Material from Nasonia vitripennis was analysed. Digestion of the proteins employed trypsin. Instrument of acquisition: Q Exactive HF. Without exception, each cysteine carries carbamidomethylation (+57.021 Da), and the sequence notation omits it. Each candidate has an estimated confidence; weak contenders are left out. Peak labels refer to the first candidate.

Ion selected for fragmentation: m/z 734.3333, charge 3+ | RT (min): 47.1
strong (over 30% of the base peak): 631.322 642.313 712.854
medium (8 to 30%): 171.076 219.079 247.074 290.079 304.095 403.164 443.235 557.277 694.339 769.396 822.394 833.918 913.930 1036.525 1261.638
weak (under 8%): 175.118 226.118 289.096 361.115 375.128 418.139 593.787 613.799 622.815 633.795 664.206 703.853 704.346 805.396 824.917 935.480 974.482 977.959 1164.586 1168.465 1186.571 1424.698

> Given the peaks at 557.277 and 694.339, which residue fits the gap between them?
The observed gap, 137.062, agrees with the residue mass of histidine (H), 137.059.

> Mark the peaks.
175.12 (y1), 219.08 (a2), 226.12 (int(PQ)), 247.07 (b2), 289.10 (int(GAC)), 290.08 (int(CE)), 304.10 (b3), 361.12 (int(ACE)), 375.13 (b4), 403.16 (int(CEI)), 418.14 (int(GACE)), 443.24 (y4), 557.28 (y5), 622.82 (y11-NH3++), 631.32 (y11++), 664.21 (b6), 694.34 (y6), 703.85 (y12-H2O++), 704.35 (y12-NH3++), 712.85 (y12++), 769.40 (y13++), 822.39 (y7), 824.92 (y14-H2O++), 833.92 (y14++), 913.93 (y15++), 935.48 (y8), 977.96 (y17++), 1036.53 (y9), 1164.59 (y10), 1261.64 (y11), 1424.70 (y12)

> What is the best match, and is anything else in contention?
* DMGACEIYPQTIQHNPNGR [99%]

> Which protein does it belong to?
Coatomer subunit beta' (A0A7M7PV02), residues 347 to 365 (not unique: other genes encoding it, 1).